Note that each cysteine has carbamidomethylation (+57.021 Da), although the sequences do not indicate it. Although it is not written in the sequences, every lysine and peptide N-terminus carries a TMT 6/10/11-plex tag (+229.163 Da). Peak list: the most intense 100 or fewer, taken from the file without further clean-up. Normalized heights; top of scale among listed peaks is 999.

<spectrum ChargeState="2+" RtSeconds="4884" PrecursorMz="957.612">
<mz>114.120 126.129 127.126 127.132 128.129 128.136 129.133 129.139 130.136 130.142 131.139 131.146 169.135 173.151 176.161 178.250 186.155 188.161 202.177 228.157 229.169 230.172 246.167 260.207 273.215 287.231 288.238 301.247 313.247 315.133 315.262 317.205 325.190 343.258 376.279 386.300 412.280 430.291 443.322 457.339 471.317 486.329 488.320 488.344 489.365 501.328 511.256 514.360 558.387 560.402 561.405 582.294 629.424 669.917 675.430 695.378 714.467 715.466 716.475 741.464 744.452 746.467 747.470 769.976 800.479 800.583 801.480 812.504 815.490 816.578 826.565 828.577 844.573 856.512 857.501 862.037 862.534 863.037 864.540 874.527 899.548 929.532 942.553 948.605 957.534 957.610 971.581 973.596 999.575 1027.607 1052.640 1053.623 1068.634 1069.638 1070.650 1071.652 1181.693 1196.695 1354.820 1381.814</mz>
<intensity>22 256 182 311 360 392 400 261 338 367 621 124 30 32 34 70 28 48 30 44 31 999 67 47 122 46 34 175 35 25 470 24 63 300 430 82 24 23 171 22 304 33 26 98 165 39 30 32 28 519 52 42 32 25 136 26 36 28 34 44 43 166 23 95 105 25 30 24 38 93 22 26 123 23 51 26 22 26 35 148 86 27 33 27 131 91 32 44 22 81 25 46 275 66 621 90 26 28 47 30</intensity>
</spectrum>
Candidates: no reliable match
Precursor neutral mass: 1913.209 Da

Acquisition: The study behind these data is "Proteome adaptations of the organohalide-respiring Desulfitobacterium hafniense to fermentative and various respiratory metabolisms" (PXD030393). The biological source of the sample is Desulfitobacterium hafniense DCB-2. Experimental condition: strain: DCB-2; material: cells; extract: OFF-Gel peptide fraction; fraction: 07. The protease used was trypsin. Instrument used: Orbitrap Fusion Lumos. Fragmentation used: HCD.